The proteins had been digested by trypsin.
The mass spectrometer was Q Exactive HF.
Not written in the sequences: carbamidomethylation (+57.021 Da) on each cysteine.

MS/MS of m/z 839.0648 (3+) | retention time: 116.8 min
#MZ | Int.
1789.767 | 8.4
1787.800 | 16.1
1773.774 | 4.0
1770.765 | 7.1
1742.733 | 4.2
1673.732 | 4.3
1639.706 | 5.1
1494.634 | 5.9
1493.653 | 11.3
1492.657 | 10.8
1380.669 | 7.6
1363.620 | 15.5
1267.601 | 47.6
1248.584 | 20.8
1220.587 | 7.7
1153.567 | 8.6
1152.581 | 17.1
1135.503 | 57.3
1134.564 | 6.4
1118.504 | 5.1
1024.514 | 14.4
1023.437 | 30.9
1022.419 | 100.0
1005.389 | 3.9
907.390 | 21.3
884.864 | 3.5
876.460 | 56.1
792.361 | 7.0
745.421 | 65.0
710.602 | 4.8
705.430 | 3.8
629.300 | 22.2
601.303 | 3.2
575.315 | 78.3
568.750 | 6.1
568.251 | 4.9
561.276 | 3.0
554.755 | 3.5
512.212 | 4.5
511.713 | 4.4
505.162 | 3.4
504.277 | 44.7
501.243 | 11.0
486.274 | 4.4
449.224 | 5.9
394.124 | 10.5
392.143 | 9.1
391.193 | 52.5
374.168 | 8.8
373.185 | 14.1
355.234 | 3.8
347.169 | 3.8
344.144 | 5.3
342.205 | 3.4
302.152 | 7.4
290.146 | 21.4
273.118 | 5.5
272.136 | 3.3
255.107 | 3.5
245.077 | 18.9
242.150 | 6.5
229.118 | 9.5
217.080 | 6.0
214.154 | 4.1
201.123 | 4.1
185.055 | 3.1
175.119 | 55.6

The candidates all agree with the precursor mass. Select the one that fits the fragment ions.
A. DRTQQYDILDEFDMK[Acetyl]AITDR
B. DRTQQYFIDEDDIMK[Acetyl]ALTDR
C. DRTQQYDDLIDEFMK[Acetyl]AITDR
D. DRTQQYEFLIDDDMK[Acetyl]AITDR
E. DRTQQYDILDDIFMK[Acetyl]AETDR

C. For the b and y ions, the match counts are 17 for A, 14 for B, 23 for C, 14 for D and 13 for E.

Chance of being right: 0.99
Ions assigned: 1022.42: b8; 575.32: y5; 745.42: y6; 1135.50: b9; 876.46: y7; 175.12: y1; 391.19: y3; 1267.60: y10; 504.28: y4; 629.30: b5; 290.15: y2; 907.39: b7; 1248.58: b10; 245.08: internal-DE; 1152.58: y9; 1363.62: b11; 373.19: b3; 1493.65: b12 13C; 501.24: b4; 1492.66: b12; 394.12: internal-YDD; 229.12: internal-DL; 392.14: internal-DEF; 374.17: y3-NH3; 1220.59: a10; 302.15: internal-MK[Acetyl]; 1770.77: b14; 792.36: b6; 242.15: internal-K[Acetyl]A; 1134.56: y9-H2O; 568.75: b9++ 13C; 217.08: internal-TD; 449.22: internal-FMK[Acetyl]; 273.12: y2-NH3; 344.14: internal-DDL; 568.25: b9++; 512.21: b8++ 13C; 486.27: internal-MK[Acetyl]AI; 511.71: b8++; 214.15: internal-K[Acetyl]A-CO; 201.12: internal-DL-CO; 1005.39: b8-NH3; 355.23: internal-K[Acetyl]AI; 255.11: b2-NH3; 342.21: internal-DLI; 272.14: b2; 601.30: a5